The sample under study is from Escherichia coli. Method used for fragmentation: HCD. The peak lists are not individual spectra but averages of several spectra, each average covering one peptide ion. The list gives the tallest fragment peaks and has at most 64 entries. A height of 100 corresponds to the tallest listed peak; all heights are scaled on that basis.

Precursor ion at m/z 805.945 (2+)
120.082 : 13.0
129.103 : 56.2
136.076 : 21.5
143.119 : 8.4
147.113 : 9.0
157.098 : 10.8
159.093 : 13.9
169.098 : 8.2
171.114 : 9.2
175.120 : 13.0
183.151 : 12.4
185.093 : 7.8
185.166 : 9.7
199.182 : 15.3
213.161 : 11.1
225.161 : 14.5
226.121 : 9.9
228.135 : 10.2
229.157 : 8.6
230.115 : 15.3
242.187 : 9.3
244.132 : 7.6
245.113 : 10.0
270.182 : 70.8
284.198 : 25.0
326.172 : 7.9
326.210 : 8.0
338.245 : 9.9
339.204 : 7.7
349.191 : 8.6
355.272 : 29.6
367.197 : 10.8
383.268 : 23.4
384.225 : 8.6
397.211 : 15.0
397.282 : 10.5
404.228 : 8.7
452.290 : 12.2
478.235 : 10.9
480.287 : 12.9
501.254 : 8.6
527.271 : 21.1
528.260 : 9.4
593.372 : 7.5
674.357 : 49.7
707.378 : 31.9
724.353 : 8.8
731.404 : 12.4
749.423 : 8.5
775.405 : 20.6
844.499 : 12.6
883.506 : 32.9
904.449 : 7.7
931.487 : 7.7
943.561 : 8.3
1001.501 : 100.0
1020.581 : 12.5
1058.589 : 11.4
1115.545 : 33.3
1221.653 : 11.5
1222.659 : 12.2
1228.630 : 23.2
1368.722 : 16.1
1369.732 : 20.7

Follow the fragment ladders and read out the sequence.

With a charge of 2+, the precursor at m/z 805.945 amounts to 1609.875 Da as a neutral molecule.

Reading the y ions from the C-terminus, with water plus a proton (19.018) as the start:
y1 147.113: +128.095 = K
y3 349.191: +202.078 = possibly A + M, or C + V, or D + S, or T + T (order not shown)
y4 478.235: +129.044 = E
y6 674.357: +196.122 = possibly P + V (order not shown)
y7 775.405: +101.048 = T
y8 904.449: +129.044 = E
y9 1001.501: +97.052 = P
y10 1115.545: +114.044 = N
y11 1228.630: +113.085 = L/I
Step from the final y ion to the whole peptide (MH+): 382.25 = a gap that this step does not resolve

Start at 1.007 (a proton) and follow the b series from the N-terminus:
b? 157.098: +156.091 = possibly R, or G + V (order not shown)
b? 270.182: +113.084 = L/I
b? 383.268: +113.086 = L/I

Reading, N- to C-terminus: <gap 156.091>LLLNPET<gap 196.122>E<gap 202.078>K (unresolved stretches are given as masses). L stands for leucine or isoleucine, which have the same mass.

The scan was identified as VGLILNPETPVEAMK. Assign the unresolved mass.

VG weighs 156.090, for the gap of 156.091.
PV weighs 196.121, for the gap of 196.122.
AM weighs 202.078, for the gap of 202.078.
Peptide mass: 1609.875 Da (calculated).

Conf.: 0.99
Peak annotations:
147.113,y1
349.191,y3
478.235,y4
674.357,y6
775.405,y7
904.449,y8
1001.501,y9
501.254,y9++
1115.545,y10
1228.630,y11
157.098,b2
270.182,b3
383.268,b4
593.372,b6-NH3
129.103,a2
242.187,a3
355.272,a4
143.119,int(GL-CO)
171.114,int(GL)
228.135,int(LN)
284.198,int(GLI)
326.172,int(PVE)
397.211,int(PVEA)
397.282,int(GLIL)